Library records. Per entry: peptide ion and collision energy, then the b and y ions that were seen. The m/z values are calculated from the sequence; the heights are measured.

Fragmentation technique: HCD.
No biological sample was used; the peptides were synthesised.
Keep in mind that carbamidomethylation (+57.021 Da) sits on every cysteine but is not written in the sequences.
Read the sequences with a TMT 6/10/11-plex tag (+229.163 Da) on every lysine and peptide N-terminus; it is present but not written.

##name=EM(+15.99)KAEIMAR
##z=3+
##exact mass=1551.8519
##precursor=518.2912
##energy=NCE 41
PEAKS
[175.12,100] = y(1),
[246.16,8] = y(2),
[359.21,23] = b(1),
[377.20,8] = y(3),
[432.26,6] = b(3)²⁺,
[467.78,5] = b(4)²⁺,
[490.28,33] = y(4),
[524.31,23] = y(7)²⁺,
[532.30,24] = b(5)²⁺,
[588.84,12] = b(6)²⁺,
[619.32,10] = y(5),
[654.36,2] = b(7)²⁺,
[689.88,2] = b(8)²⁺,
[690.36,23] = y(6)

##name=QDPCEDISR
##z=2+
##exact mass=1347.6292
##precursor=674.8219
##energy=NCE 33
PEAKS
[175.12,13] = y(1),
[262.15,3] = y(2),
[358.23,13] = b(1),
[375.24,37] = y(3),
[473.26,94] = b(2),
[490.26,7] = y(4),
[730.34,3] = b(4),
[859.38,9] = b(5),
[876.39,100] = y(7),
[974.41,36] = b(6),
[991.41,6] = y(8),
[1087.49,4] = b(7),
[1174.52,4] = b(8)

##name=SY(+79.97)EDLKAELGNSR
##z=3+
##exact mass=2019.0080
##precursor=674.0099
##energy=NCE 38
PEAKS
[175.12,16] = y(1),
[262.15,6] = y(2),
[317.20,5] = b(1),
[376.19,2] = y(3),
[433.22,8] = y(4),
[546.30,19] = y(5),
[552.32,9] = y(8)²⁺,
[560.23,2] = b(2),
[608.86,100] = y(9)²⁺,
[637.83,23] = b(6)²⁺,
[666.38,8] = y(10)²⁺,
[673.34,15] = b(7)²⁺,
[675.34,7] = y(6),
[689.27,5] = b(3),
[730.90,3] = y(11)²⁺,
[737.87,25] = b(8)²⁺,
[746.38,13] = y(7),
[794.41,8] = b(9)²⁺,
[804.30,43] = b(4),
[822.92,6] = b(10)²⁺,
[852.41,3] = y(12)²⁺,
[879.94,7] = b(11)²⁺,
[917.39,3] = b(5),
[923.46,20] = b(12)²⁺,
[1103.64,1] = y(8)

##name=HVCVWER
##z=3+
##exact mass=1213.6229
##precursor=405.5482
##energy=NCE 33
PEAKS
[175.12,31] = y(1),
[184.12,13] = b(1)²⁺,
[233.65,3] = b(2)²⁺,
[304.16,14] = y(2),
[313.67,18] = b(3)²⁺,
[363.20,2] = b(4)²⁺,
[367.23,100] = b(1),
[375.17,2] = y(5)²⁺,
[466.30,42] = b(2),
[490.24,63] = y(3),
[589.31,42] = y(4),
[626.33,14] = b(3),
[725.40,4] = b(4),
[749.34,31] = y(5),
[848.41,3] = y(6)

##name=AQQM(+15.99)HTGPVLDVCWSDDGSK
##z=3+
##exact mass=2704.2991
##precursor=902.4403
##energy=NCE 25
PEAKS
[301.21,4] = b(1),
[376.28,14] = y(1),
[421.21,9] = b(5)²⁺,
[429.27,2] = b(2),
[463.31,7] = y(2),
[471.74,18] = b(6)²⁺,
[500.25,20] = b(7)²⁺,
[512.25,2] = y(7)²⁺,
[520.33,46] = y(3),
[548.77,5] = b(8)²⁺,
[557.32,5] = b(3),
[592.27,7] = y(8)²⁺,
[598.31,50] = b(9)²⁺,
[635.36,29] = y(4),
[654.85,39] = b(10)²⁺,
[704.36,9] = b(4),
[712.36,100] = b(11)²⁺,
[750.38,34] = y(5),
[761.90,64] = b(12)²⁺,
[837.42,80] = y(6),
[841.42,21] = b(5),
[841.91,52] = b(13)²⁺,
[853.92,7] = y(13)²⁺,
[882.43,11] = y(14)²⁺,
[932.95,9] = y(15)²⁺,
[934.95,16] = b(14)²⁺,
[942.47,12] = b(6),
[978.47,9] = b(15)²⁺,
[999.49,9] = b(7),
[1001.48,5] = y(16)²⁺,
[1023.49,54] = y(7),
[1035.98,12] = b(16)²⁺,
[1093.50,14] = b(17)²⁺,
[1165.52,4] = b(19)²⁺,
[1183.53,54] = y(8),
[1195.61,4] = b(9),
[1282.59,23] = y(9),
[1397.62,23] = y(10),
[1423.72,4] = b(11),
[1510.70,12] = y(11),
[1522.79,4] = b(12),
[1706.83,2] = y(13),
[1763.85,4] = y(14)

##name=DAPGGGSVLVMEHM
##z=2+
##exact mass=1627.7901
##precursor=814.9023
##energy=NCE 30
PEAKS
[287.12,100] = y(2),
[345.20,21] = b(1),
[416.16,26] = y(3),
[416.23,26] = b(2),
[513.29,2] = b(3),
[547.20,31] = y(4),
[570.31,3] = b(4),
[627.33,4] = b(5),
[646.27,13] = y(5),
[684.35,4] = b(6),
[740.38,43] = b(13)²⁺,
[759.35,8] = y(6),
[771.38,17] = b(7),
[858.42,1] = y(7),
[870.45,40] = b(8),
[983.54,47] = b(9),
[1059.50,1] = y(10),
[1082.60,45] = b(10),
[1116.52,2] = y(11),
[1213.64,27] = b(11),
[1284.61,4] = y(13),
[1342.69,48] = b(12)

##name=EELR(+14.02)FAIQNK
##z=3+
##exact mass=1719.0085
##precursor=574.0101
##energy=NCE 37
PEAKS
[359.21,13] = b(1),
[376.28,34] = y(1),
[386.23,23] = b(4)²⁺,
[488.26,53] = b(2),
[490.32,78] = y(2),
[495.28,16] = b(6)²⁺,
[551.83,12] = b(7)²⁺,
[601.34,64] = b(3),
[615.86,23] = b(8)²⁺,
[616.89,86] = y(8)²⁺,
[618.38,100] = y(3),
[672.88,19] = b(9)²⁺,
[681.41,30] = y(9)²⁺,
[731.46,35] = y(4),
[802.50,22] = y(5),
[949.57,19] = y(6),
[1102.65,9] = b(7)

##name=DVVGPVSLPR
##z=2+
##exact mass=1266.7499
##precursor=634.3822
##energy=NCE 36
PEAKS
[175.12,19] = y(1),
[272.17,32] = y(2),
[345.20,87] = b(1),
[385.26,8] = y(3),
[444.27,67] = b(2),
[472.29,9] = y(4),
[543.33,72] = b(3),
[571.36,2] = y(5),
[600.36,89] = b(4),
[668.41,24] = y(6),
[697.41,7] = b(5),
[725.43,77] = y(7),
[796.48,35] = b(6),
[824.50,62] = y(8),
[883.51,63] = b(7),
[923.57,100] = y(9),
[996.59,25] = b(8)